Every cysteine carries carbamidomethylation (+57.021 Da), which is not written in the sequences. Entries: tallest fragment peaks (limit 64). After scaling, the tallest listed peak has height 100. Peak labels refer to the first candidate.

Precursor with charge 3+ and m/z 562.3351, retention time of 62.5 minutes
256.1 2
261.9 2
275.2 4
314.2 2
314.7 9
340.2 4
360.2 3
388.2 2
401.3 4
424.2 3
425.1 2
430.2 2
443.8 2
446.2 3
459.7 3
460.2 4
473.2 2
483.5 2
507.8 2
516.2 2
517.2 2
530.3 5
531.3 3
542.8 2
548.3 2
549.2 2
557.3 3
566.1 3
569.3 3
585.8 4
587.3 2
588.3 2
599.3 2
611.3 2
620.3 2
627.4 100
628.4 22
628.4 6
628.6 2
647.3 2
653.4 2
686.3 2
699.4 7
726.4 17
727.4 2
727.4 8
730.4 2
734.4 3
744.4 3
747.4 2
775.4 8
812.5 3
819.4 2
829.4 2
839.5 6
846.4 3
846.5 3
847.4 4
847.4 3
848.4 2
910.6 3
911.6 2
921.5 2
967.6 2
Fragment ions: 627.4 (y5); 628.4 (y5+i); 726.4 (y6); 314.7 (y5(2+)); 775.4 (b8); 839.5 (y7); 530.3 (y4); 910.6 (y8); 846.4 (b9); 647.3 (b6); 727.4 (y6+i); 967.6 (y9); 911.6 (y8+i)
Top hit: LAMLAFAGALVPELLR
How sure: confident
Close rivals: none found
Modified residues: none; Molecular formula: C79H133N19O19S; Theoretical neutral mass: 1683.9746 Da; Precursor mass error: +5.3 ppm; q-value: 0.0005; Residues whose order the peaks leave open: L1-F6, E13-R16

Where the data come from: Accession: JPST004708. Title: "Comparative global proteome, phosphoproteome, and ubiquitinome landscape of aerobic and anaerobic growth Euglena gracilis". Taxon: Euglena gracilis. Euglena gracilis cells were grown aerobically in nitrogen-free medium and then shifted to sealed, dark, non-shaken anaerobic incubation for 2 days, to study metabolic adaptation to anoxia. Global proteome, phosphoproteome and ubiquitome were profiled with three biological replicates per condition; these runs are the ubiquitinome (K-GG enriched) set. Experimental condition: strain: NIES-48; material: cells; treatment: anaerobic (sealed, dark, no shaking, 2 days); medium: nitrogen-free modified Cramer-Myers medium pH 3.5; extract: K-epsilon-GG ubiquitin remnant peptide enrichment; method: timsTOF HT, 60 min gradient, DDA. The protein sample was treated with trypsin for digestion. Fragment masses are of low resolution, good to about 0.5 m/z.